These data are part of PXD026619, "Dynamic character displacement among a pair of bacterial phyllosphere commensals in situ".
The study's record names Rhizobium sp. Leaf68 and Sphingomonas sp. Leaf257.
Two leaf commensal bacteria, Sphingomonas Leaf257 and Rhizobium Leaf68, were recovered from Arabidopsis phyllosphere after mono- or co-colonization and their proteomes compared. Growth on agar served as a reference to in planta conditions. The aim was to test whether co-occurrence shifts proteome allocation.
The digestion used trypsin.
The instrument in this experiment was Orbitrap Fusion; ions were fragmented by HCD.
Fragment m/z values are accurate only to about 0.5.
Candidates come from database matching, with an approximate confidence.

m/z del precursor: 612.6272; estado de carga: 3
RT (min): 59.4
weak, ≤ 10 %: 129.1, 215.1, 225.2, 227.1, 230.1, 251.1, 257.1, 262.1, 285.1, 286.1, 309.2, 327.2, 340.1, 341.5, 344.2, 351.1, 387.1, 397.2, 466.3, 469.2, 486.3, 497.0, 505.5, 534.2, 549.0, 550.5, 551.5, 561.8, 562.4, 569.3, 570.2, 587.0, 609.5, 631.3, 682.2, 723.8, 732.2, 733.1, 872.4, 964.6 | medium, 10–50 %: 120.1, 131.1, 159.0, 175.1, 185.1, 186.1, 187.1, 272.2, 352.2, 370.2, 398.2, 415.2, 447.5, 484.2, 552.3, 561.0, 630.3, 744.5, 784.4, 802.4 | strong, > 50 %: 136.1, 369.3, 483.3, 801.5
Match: SAANAATLGDYGNFNPPR, probability 0.99
Modifications: none | Explained intensity: 69% | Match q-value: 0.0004 | Neutral mass: 1834.860 Da | Order not fixed by the main ion series: S1-A2, T7-D10
Peaks accounted for: F immonium at 120.1 | a2 at 131.1 | Y immonium at 136.1 | b2 at 159.0 | y1 at 175.1 | y3(2+) at 185.1 | b3 at 230.1 | y2 at 272.2 | b4-NH3 at 327.2 | b4 at 344.2 | y3-NH3 at 352.2 | y3 at 369.3 | y3 isotope at 370.2 | b5-H2O at 397.2 | b5-NH3 at 398.2 | b5 at 415.2 | y4-NH3 at 466.3 | b6-NH3 at 469.2 | y4 at 483.3 | y4 isotope at 484.2 | b6 at 486.3 | b7-NH3 at 570.2 | y5 at 630.3 | y5 isotope at 631.3 | y6 at 744.5 | y7-NH3 at 784.4 | y7 at 801.5 | y7 isotope at 802.4 | b10 at 872.4 | y8 at 964.6